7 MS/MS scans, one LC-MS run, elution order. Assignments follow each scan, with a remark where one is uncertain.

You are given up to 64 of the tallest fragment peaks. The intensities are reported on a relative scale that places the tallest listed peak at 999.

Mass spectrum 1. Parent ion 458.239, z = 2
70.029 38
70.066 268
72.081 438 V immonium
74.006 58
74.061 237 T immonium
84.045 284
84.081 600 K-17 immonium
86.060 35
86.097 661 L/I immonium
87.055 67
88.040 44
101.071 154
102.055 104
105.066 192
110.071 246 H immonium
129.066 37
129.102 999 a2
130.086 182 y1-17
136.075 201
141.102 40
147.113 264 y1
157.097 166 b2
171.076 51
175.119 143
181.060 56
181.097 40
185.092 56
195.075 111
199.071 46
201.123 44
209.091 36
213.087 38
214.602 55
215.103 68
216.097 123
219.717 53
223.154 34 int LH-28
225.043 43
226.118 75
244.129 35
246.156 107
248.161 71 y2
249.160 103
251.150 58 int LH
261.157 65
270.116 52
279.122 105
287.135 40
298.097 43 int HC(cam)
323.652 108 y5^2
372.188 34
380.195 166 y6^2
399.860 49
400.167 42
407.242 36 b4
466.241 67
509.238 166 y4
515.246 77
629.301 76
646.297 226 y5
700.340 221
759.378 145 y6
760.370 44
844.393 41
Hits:
- GVLHC(cam)TTK | 98%
Elemental formula: C38H66N12O12S; Share of listed intensity explained: 57%; Species: Homo sapiens

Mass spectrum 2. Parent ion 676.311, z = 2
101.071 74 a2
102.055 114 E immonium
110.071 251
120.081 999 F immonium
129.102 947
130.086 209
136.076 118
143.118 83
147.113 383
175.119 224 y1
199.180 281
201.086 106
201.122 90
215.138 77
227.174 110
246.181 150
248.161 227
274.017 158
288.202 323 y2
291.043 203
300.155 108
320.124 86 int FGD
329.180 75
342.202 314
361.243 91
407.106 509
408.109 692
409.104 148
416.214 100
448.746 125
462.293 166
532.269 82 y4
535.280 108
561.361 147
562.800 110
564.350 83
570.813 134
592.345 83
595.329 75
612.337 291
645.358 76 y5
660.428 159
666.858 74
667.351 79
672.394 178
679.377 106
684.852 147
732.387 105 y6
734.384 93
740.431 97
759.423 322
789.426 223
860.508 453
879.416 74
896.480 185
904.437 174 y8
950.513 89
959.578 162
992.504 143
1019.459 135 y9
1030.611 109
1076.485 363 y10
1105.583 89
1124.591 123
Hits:
- GAFGDDGSLEDIR | 98%
Elemental formula: C56H86N16O23; Share of listed intensity explained: 22%; Species: Homo sapiens

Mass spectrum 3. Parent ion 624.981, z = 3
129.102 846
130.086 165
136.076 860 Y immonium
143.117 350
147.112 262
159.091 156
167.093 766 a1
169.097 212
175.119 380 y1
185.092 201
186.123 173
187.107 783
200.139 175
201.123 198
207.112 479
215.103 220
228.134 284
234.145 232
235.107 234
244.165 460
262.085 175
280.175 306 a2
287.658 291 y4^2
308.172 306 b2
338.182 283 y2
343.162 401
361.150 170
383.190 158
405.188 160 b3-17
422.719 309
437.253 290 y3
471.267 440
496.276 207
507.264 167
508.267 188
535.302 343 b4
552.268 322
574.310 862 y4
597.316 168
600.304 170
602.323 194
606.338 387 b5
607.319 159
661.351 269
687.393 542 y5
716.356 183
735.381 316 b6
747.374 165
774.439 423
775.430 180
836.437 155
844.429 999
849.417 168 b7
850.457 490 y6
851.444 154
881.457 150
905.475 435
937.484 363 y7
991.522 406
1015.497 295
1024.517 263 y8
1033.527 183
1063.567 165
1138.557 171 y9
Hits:
- H(cam)LNLAENSSYIHVYR | 50%
- (cam)-HLNLAENSSYIHVYR | 20%
- something else | 30%
Positional isomers that this scan does not fully resolve.

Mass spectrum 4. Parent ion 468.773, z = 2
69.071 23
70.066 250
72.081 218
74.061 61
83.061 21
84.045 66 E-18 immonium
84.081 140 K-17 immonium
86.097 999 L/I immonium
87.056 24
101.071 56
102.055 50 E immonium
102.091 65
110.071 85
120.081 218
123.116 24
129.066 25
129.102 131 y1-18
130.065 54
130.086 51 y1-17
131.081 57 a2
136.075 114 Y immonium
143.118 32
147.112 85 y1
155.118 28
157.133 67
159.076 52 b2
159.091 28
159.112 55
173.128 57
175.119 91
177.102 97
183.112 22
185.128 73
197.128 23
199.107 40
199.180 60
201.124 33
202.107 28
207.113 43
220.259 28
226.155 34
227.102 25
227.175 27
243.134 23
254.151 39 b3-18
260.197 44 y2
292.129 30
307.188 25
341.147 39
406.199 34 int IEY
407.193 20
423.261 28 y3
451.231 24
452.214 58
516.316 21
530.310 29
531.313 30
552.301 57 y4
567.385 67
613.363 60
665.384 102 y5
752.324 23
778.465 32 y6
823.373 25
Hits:
- ASLIEYIK | 70%
- SAIEIYLK | 25%
The evidence is split between these peptides.

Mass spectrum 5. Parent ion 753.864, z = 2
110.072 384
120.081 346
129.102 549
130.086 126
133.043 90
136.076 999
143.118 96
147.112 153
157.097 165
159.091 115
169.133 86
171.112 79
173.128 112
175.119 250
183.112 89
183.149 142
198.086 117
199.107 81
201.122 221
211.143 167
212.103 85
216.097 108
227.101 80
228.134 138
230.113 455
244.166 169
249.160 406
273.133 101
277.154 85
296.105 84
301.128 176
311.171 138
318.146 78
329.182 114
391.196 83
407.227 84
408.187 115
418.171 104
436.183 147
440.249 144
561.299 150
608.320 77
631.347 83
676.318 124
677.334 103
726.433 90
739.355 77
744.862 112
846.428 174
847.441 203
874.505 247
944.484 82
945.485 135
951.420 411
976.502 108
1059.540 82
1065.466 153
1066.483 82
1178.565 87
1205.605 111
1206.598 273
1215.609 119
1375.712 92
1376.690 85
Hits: no reliable match

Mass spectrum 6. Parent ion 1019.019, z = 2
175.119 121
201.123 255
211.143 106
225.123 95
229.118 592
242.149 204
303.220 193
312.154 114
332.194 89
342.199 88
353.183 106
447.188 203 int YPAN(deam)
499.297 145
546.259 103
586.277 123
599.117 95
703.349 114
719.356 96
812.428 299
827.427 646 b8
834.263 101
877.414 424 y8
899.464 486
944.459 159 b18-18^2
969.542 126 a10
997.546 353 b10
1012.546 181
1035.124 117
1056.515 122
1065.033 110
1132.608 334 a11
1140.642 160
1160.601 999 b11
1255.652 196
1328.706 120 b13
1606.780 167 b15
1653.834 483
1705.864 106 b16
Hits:
- GRLDSGQLGLYPAN(deam)YVEAI | 85%
- something else | 15%
Elemental formula: C91H141N23O30; Share of listed intensity explained: 43%; Species: Homo sapiens

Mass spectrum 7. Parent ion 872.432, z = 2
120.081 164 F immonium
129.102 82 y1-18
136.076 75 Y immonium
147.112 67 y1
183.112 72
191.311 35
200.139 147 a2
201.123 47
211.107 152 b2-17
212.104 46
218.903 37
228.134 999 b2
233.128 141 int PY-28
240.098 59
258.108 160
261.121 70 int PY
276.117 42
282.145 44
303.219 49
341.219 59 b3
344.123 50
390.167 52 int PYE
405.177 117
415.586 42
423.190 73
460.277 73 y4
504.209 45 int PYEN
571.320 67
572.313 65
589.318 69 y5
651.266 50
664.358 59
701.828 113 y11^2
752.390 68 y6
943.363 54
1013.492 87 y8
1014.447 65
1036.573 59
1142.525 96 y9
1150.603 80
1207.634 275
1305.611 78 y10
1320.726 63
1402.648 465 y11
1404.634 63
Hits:
- LNIPYENFYEALEK selected as M+1 | 99%
Elemental formula: C82H119N17O25; Share of listed intensity explained: 64%; Species: Homo sapiens

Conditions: The sample comes from Homo sapiens. Enzymatic digestion was performed using trypsin. Measured on Q Exactive HF (HCD).